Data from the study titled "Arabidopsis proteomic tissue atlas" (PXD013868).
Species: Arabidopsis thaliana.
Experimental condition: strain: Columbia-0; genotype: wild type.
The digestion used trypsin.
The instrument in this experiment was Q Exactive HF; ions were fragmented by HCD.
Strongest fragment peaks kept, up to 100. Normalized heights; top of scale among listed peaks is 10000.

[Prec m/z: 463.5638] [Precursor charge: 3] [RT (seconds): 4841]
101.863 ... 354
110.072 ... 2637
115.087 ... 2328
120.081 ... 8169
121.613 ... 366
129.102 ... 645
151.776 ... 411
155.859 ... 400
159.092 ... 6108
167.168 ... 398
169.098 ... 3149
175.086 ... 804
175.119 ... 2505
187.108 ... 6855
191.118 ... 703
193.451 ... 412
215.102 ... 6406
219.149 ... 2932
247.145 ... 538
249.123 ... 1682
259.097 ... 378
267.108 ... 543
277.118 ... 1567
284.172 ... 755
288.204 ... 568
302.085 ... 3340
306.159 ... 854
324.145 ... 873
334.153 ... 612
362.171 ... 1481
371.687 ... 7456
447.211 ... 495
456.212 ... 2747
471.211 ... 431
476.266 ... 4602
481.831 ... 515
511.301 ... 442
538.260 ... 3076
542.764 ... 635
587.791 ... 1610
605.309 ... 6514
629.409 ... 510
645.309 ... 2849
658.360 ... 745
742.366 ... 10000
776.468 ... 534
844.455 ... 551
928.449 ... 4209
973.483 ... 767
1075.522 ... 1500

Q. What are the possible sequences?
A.
* VDVFWHEGMLR, probability 0.99

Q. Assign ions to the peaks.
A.
H immonium: 110.07
F immonium: 120.08
W immonium: 159.09
y1: 175.12
a2: 187.11
b2: 215.10
int. VF-CO: 219.15
int. VF: 247.15
int. HE: 267.11
y2: 288.20
int. FW-CO: 306.16
int. WH: 324.15
int. FW: 334.15
int. DVF: 362.17
y6 2+: 371.69
y7-NH3 2+: 456.21
int. FWH: 471.21
y4: 476.27
y8 2+: 538.26
y9 2+: 587.79
y5: 605.31
y10 2+: 645.31
y6: 742.37
y7: 928.45
y8: 1075.52

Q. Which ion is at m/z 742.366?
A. The m/z 742.366 peak is y6, meaning the last 6 residues (HEGMLR), charge 1+.

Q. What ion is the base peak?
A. m/z 742.366: y6, the last 6 residues (HEGMLR), charge 1+.